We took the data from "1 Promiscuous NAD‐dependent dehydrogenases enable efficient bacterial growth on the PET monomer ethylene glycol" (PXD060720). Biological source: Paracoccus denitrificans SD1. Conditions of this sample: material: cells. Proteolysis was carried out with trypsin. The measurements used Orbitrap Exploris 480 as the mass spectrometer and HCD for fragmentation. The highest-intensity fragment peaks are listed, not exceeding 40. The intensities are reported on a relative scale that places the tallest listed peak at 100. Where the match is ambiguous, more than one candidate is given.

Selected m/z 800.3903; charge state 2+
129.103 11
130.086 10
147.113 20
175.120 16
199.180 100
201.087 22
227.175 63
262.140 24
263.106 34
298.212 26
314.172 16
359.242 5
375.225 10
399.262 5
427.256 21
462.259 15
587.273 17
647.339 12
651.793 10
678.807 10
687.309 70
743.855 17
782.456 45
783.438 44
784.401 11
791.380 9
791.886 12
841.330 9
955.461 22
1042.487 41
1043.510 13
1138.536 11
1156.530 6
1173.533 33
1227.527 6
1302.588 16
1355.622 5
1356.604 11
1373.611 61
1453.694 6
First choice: IIAEMSGNHNASLDK
Assignment confidence: 0.99
Modified residues: none
Chemical formula: C66H110N20O24S
Precursor error: -3.9 ppm
Explained intensity: 80%
Bonds covered: 12 of 14
From protein: N-acetylneuraminate synthase (Pden_3556, A1B7Y2)
Assigned peaks:
  199.180 a2
  687.309 y13++
  227.175 b2
  1373.611 y13
  1042.487 y10
  1173.533 y11
  298.212 b3
  262.140 y2
  955.461 y9
  201.087 AE internal
  427.256 b4
  147.113 y1
  587.273 y11++
  743.855 y14++
  314.172 IAE internal
  1302.588 y12
  462.259 y4
  647.339 y6
  791.886 precursor-NH3++
  129.103 y1-H2O
  784.401 y7
  1356.604 y13-NH3
  1138.536 b11
  678.807 y13-NH3++
  130.086 y1-NH3
  375.225 y3
  651.793 y12++
  791.380 precursor-H2O++
  1453.694 b14
  399.262 a4
  1355.622 y13-H2O